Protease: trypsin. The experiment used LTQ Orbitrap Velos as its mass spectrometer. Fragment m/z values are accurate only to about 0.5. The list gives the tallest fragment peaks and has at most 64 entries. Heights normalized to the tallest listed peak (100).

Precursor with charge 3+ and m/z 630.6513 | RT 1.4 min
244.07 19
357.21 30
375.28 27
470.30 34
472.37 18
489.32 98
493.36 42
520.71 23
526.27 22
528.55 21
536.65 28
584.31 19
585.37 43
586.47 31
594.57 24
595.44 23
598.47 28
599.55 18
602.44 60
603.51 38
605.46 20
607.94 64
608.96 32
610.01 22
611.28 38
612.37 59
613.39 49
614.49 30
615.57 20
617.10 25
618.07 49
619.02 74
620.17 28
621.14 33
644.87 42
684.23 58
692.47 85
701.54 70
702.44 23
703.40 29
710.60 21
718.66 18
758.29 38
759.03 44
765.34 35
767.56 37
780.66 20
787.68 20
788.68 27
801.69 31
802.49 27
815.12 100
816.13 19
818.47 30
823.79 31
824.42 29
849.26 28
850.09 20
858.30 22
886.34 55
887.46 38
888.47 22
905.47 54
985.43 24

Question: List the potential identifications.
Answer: NELLDVSDVSDTINSIR, probability 0.99

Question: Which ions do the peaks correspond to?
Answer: {"b_2": 244.07, "b_3": 357.21, "y_3": 375.28, "b_4": 470.30, "y_4": 489.32, "b_9^2+": 493.36, "b_10^2+": 536.65, "b_5 or b_11-H2O^2+": 585.37, "b_11^2+": 594.57, "y_5": 602.44, "b_12^2+": 644.87, "b_13-H2O^2+": 692.47, "b_13^2+": 701.54, "y_6": 703.40, "y_14^2+": 767.56, "y_7": 818.47, "y_15^2+": 823.79, "y_8": 905.47, "b_9": 985.43}

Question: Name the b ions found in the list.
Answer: b2, b3, b4, b9, b10, b11, b12 and b13.

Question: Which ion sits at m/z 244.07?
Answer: m/z 244.07 is labelled b_2, which refers to the first 2 residues (NE), charge 1+.

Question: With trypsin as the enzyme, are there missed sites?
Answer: No missed cleavages.